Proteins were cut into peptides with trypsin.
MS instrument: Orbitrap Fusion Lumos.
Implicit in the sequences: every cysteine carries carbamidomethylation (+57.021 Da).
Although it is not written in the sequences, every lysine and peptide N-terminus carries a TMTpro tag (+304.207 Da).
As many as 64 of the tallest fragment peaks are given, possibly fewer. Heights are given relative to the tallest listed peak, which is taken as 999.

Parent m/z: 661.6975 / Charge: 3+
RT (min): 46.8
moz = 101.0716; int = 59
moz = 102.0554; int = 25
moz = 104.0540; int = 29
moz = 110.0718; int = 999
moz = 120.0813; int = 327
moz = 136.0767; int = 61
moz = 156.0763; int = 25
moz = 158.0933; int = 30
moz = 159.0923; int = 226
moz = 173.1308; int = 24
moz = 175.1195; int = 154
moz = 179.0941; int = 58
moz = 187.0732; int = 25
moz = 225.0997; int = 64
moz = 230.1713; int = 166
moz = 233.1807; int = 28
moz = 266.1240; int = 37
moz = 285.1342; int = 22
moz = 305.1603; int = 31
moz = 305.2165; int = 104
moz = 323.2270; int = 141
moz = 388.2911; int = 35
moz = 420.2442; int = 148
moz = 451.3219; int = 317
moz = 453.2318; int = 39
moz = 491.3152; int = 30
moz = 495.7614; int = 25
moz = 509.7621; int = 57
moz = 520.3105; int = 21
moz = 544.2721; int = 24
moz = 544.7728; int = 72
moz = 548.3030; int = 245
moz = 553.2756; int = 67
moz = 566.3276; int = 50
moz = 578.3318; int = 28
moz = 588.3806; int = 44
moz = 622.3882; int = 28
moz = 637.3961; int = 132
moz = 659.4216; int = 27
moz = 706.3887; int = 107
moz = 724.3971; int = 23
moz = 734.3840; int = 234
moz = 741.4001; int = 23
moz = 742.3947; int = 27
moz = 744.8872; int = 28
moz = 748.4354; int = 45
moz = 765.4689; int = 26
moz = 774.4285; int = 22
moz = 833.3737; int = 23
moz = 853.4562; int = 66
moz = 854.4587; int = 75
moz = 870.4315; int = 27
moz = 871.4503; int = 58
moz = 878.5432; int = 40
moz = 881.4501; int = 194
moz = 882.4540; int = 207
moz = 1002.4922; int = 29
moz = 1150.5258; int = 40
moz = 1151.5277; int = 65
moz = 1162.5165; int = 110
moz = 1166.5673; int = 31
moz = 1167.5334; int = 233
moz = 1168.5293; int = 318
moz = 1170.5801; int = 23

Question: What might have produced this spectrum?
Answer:
- DQWFHSLQWK, probability 99%

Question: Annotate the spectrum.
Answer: 101.07 = imm(Q); 110.07 = imm(H); 120.08 = imm(F); 159.09 = imm(W); 225.10 = int HS; 285.13 = int FH; 305.22 = cleaved tag; 420.24 = b1; 451.32 = y1; 509.76 = b5++; 520.31 = a2; 544.27 = b6-H2O++; 548.30 = b2; 553.28 = b6++; 637.40 = y2; 706.39 = a3; 734.38 = b3; 748.44 = y3-NH3; 765.47 = y3; 853.46 = a4; 878.54 = y4; 881.45 = b4; 882.45 = b4 M+1

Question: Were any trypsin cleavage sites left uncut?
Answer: The peptide contains none.

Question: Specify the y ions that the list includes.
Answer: y1, y2, y3 and y4.

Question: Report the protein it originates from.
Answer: C-Maf-inducing protein (Cmip, Q9D486), residues 150 to 159.

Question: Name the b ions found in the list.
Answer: b1, b2, b3, b4, b5 and b6.